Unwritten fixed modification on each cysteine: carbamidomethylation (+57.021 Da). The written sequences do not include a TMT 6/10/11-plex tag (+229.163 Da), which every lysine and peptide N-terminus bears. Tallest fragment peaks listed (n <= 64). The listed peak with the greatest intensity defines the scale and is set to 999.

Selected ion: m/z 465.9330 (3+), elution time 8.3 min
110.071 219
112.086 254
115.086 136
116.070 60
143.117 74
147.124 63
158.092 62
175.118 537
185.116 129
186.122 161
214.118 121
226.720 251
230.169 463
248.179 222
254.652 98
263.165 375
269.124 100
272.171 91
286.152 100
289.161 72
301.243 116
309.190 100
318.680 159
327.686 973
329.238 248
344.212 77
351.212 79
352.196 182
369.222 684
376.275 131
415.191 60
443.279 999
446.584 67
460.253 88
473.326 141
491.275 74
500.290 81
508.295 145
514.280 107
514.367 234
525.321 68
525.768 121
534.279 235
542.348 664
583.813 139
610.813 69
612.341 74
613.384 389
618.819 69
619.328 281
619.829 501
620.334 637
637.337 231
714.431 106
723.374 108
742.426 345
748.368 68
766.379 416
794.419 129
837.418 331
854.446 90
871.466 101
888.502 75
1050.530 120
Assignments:
m/z 112.086: immonium R-NH3
m/z 158.092: y1-NH3
m/z 175.118: y1
m/z 185.116: y3(2+)
m/z 186.122: int NV-CO
m/z 214.118: int NV
m/z 230.169: intact tag
m/z 254.652: y4-NH3(2+)
m/z 263.165: y4(2+)
m/z 272.171: y2
m/z 286.152: int ER
m/z 301.243: a1
m/z 318.680: y5-H2O(2+)
m/z 327.686: y5(2+)
m/z 329.238: b1
m/z 351.212: y3-H2O
m/z 352.196: y3-NH3
m/z 369.222: y3
m/z 415.191: int EER
m/z 443.279: b2
m/z 460.253: parent-NH3(3+)
m/z 508.295: y4-NH3
m/z 514.280: b7(2+)
m/z 525.321: y4
m/z 525.768: y9-NH3(2+)
m/z 534.279: y9(2+)
m/z 542.348: b3
m/z 613.384: b4
m/z 637.337: y5-NH3
m/z 714.431: a5
m/z 742.426: b5
m/z 766.379: y6-NH3
m/z 837.418: y7-NH3
m/z 854.446: y7
m/z 871.466: b6
m/z 1050.530: y9-NH3
Top hit: VNVAEERPPR 0.99
Modifications: only the fixed ones
Chemical formula: C57[13C]4H103N18[15N]O18
Calculated mass: 1394.7833 Da
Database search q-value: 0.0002
Measured neutral mass: 1394.777 Da

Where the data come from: Taxon: Arabidopsis thaliana. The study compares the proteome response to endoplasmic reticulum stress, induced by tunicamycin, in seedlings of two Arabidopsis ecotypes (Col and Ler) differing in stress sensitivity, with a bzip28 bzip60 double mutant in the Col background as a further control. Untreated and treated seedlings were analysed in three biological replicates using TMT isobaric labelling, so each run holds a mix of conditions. Recorded for this sample: material: whole seedlings. Digested with trypsin. Data were collected with HCD fragmentation on Q Exactive.